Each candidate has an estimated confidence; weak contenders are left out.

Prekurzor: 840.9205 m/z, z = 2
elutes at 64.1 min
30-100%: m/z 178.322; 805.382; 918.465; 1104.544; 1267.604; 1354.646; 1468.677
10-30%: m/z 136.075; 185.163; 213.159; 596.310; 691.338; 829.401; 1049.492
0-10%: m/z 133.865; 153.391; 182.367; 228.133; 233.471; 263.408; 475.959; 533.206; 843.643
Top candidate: VLNSYWINQD[Dehydrated]GVYK
Match probability: 80%
Competing matches: anything else (20%)
Neutral mass: 1679.826 Da
Ion assignments: {"691.338": "y6", "805.382": "y7", "918.465": "y8", "1104.544": "y9", "1267.604": "y10", "1354.646": "y11", "1468.677": "y12", "213.159": "b2", "185.163": "a2", "228.133": "internal LN", "136.075": "imm Y"}

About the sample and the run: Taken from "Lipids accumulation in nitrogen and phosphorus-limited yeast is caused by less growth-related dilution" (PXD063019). The study covers Yarrowia lipolytica and Rhodotorula toruloides. Recorded for this sample: strain: IFO0880; material: cells; method: label-free data-dependent acquisition, Orbitrap Fusion Lumos. Proteins were cut into peptides with trypsin. Fragmentation was carried out by HCD.